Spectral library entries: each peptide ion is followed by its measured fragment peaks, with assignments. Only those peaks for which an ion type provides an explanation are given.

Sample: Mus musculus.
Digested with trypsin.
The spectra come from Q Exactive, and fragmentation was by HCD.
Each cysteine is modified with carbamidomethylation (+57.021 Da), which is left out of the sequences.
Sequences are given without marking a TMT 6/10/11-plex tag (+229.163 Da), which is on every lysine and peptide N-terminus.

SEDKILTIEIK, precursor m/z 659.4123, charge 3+
102.055 9 Imm-E
230.170 100 intact tag
317.202 6 b1
376.275 51 y1
446.244 6 b2
459.768 13 b4^2+
489.359 20 y2
516.310 12 b5^2+
561.272 26 b3
572.853 14 b6^2+
614.372 5 b7-H2O^2+
614.872 6 b7-H2O^2+ 13C
618.402 13 y3
623.378 16 b7^2+
708.483 6 y8^2+
708.985 8 y8^2+ 13C
731.487 7 y4
744.436 8 b9^2+
744.940 13 b9^2+ 13C
832.535 11 y5
Confidence in the match: confident

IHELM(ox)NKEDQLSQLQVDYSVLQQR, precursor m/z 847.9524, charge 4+
101.072 34 Imm-Q
110.072 19 Imm-H
136.076 46 Imm-Y
175.119 53 y1
216.098 30 int. SQ
230.170 100 intact tag
242.150 39 int. QL
251.103 16 int. YS
286.151 15 y2-NH3
303.178 27 y2
305.182 44 b3^2+
315.260 29 a1
329.182 11 int. QLS
343.255 49 b1
361.724 26 b4^2+
431.237 49 y3
435.243 23 b5^2+
447.597 17 b7^3+
480.314 47 b2
490.612 17 b8^3+
528.955 61 b9^3+
544.321 68 y4
571.640 62 b10^3+
609.362 40 b3
643.390 37 y5
670.892 15 b7^2+
722.439 15 b4
730.422 56 y6
792.927 39 b9^2+
856.955 24 b10^2+
893.485 52 y7
913.497 16 b11^2+
948.009 23 b12-H2O^2+
1008.511 60 y8
1021.043 12 b13^2+
1021.544 17 b13^2+ 13C
1107.580 25 y9
Confidence in the match: confident

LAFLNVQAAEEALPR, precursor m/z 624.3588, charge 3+
101.072 10 Imm-Q
102.056 6 Imm-E
112.087 3 Imm-R-NH3
115.087 9 int. AA-CO
120.081 14 Imm-F
143.082 6 int. AA
158.093 8 y1-NH3
172.108 5 int. QA-CO
173.092 6 int. AE-CO
175.119 36 y1
183.077 5 int. AE-H2O
186.124 8 int. NV-CO
200.103 7 int. QA
201.087 12 int. AE
214.119 4 int. NV
228.135 19 int. LN
230.170 29 intact tag
241.082 5 int. EE-H2O
254.161 3 y2-H2O
255.145 28 y2-NH3
259.093 4 int. EE
272.172 48 y2
282.182 4 int. ALP
312.119 5 int. AEE-H2O
315.259 9 a1
330.130 9 int. AEE
343.254 26 b1
385.256 11 y3
386.297 5 a2
401.167 5 int. AAEE
414.292 42 b2
456.293 26 y4
483.754 3 y9-H2O^2+
533.366 10 a3
561.361 100 b3
567.326 4 y5-H2O
585.336 24 y5
646.449 8 a4
674.444 40 b4
696.369 3 y6-H2O
714.379 15 y6
760.491 6 a5
785.416 20 y7
788.487 72 b5
856.454 23 y8
887.554 9 b6
967.493 6 y9-NH3
984.509 4 y9
985.514 5 y9 13C
1015.614 4 b7
Confidence in the match: confident